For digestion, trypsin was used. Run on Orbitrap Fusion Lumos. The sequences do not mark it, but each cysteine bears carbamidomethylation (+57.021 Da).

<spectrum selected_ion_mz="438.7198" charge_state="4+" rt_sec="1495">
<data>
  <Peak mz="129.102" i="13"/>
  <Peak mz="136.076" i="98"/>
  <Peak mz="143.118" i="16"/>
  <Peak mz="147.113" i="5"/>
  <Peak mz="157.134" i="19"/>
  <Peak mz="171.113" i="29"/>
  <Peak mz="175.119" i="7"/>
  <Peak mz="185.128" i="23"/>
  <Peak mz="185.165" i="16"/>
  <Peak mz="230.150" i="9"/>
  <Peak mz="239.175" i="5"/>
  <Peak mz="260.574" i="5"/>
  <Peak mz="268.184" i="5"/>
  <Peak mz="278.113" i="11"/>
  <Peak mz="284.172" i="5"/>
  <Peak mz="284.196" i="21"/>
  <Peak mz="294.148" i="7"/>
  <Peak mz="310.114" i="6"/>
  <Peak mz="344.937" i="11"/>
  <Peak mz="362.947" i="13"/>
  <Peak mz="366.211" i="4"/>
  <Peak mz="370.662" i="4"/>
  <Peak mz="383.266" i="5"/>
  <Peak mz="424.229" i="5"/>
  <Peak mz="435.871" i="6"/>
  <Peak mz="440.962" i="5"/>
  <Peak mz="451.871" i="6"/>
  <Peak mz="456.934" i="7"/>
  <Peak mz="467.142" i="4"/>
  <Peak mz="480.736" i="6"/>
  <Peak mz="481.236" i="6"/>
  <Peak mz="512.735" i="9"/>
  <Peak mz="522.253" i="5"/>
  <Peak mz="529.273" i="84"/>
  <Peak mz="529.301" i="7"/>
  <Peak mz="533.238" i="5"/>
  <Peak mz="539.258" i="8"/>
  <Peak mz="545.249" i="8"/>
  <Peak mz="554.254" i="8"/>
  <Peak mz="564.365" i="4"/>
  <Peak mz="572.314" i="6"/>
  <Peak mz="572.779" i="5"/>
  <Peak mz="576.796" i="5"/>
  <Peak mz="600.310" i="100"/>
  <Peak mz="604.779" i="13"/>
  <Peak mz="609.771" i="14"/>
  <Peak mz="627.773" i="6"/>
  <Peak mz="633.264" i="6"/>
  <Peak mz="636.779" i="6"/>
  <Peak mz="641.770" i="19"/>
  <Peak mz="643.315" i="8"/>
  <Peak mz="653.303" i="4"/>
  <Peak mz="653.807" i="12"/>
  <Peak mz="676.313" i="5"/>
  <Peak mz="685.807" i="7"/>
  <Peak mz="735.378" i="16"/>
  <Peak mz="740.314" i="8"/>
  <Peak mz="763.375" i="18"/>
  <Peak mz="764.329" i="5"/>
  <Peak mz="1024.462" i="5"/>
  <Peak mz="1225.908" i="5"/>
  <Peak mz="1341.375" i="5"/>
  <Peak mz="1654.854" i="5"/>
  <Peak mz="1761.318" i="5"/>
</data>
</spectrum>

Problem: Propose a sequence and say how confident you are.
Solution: VALVPTM(ox)GNLHDGHM(ox)K
Estimated probability: 99%

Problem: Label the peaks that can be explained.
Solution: y1-H2O = 129.102 | a2 = 143.118 | y1 = 147.113 | b2 = 171.113 | y2-CH4SO = 230.150 | b3 = 284.196 | y2 = 294.148 | y6^2 = 370.662 | b4 = 383.266 | y4-CH4SO = 424.229 | y9-CH4SO^2 = 480.736 | y9-CH4SO^2+i = 481.236 | y9^2 = 512.735 | y5-CH4SO = 539.258 | y11-CH4SO^2 = 604.779 | y11-H2O^2 = 627.773 | y11^2 = 636.779 | y6-CH4SO = 676.313 | y6 = 740.314 | y9 = 1024.462

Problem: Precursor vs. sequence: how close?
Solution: The error is +0.4 ppm, given a calculated m/z of 438.7196.

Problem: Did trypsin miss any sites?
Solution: It has none.